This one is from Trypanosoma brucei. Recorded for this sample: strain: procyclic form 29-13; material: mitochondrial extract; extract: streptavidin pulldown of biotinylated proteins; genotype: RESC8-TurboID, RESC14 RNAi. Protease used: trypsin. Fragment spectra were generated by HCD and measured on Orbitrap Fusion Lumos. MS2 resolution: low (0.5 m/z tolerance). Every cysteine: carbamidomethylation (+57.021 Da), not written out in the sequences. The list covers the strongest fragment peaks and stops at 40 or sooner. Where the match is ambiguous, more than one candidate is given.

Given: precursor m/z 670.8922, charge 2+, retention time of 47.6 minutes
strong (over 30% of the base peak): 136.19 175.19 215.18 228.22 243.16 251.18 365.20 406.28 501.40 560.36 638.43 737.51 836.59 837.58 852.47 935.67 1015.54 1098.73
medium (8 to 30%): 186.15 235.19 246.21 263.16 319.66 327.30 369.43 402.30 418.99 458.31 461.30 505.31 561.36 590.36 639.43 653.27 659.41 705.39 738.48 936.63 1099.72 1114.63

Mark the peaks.
y8 at 836.59 | b2 at 243.16 | y7 at 737.51 | y6 at 638.43 | immonium Y at 136.19 | b3 at 406.28 | a2 at 215.18 | y1 at 175.19 | y5 at 501.40 | y10 at 1098.73 | y8+i at 837.58 | y9 at 935.67 | y4 at 402.30 | y7+i at 738.48 | y6+i at 639.43 | y10+i at 1099.72 | y6²⁺ at 319.66 | y9+i at 936.63 | b4 at 505.31 | y3-H2O at 327.30 | y7²⁺ at 369.43 | y8²⁺ at 418.99

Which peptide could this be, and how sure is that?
{"LEYVVVHVGGIR": "99%"}

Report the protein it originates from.
Uncharacterized protein (Tb07.27E10.570, Q57ZG1), residues 1470 to 1481.